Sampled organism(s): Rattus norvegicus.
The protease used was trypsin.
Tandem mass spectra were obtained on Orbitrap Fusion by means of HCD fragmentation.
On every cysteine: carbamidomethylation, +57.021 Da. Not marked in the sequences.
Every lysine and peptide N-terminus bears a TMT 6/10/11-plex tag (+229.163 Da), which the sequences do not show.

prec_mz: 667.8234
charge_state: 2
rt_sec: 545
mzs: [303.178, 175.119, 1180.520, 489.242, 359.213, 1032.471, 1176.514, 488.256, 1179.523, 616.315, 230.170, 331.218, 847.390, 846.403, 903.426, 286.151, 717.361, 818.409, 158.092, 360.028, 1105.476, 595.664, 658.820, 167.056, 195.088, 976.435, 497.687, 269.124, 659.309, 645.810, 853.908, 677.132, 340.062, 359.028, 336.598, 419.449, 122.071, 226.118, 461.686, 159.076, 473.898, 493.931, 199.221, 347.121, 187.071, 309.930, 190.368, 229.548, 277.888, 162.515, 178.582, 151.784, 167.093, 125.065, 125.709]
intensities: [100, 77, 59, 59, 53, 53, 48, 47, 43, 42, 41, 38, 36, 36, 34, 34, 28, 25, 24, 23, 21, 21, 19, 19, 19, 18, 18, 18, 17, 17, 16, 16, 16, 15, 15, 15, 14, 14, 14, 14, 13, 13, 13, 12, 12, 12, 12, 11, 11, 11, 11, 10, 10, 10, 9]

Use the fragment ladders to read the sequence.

Precursor neutral mass is 1333.632 Da (m/z 667.8234, charge state 2+).

Starting from water plus a proton (19.018), the y series reads from the C-terminus:
y1 175.119: +156.101 = R
y2 303.178: +128.059 = Q
y? 489.242: +186.064 = tentatively W, or A + D, or E + G, order unknown
y? 847.390: +358.148 = a gap, left open
y? 976.435: +129.045 = E
The last y ion falls 358.20 short of MH+, which corresponds to E with the terminal +229.16

b ions, from the N-terminus, starting at a proton (1.007):
b1 359.213: +358.206 = E with the terminal +229.16
b2 488.256: +129.043 = E
b3 616.315: +128.059 = Q
b4 717.361: +101.046 = T
b5 846.403: +129.042 = E
b6 903.426: +57.023 = G
b7 1032.471: +129.045 = E
Subtracting water and the last b ion from MH+: 284.16 = tentatively Q + R, order unknown

Record: peptide EEQTEGEQR, matched; mass 1333.631 Da, calculated.

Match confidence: very high
Annotated peaks: 158.092 [y1-NH3], 159.076 [internal EG-CO], 175.119 [y1], 187.071 [internal EG], 230.170 [cleaved tag], 286.151 [y2-NH3], 303.178 [y2], 331.218 [a1], 359.213 [b1], 488.256 [b2], 489.242 [y4], 616.315 [b3], 658.820 [precursor-H2O++], 659.309 [precursor-NH3++], 717.361 [b4], 818.409 [a5], 846.403 [b5], 847.390 [y7], 903.426 [b6], 976.435 [y8], 1032.471 [b7]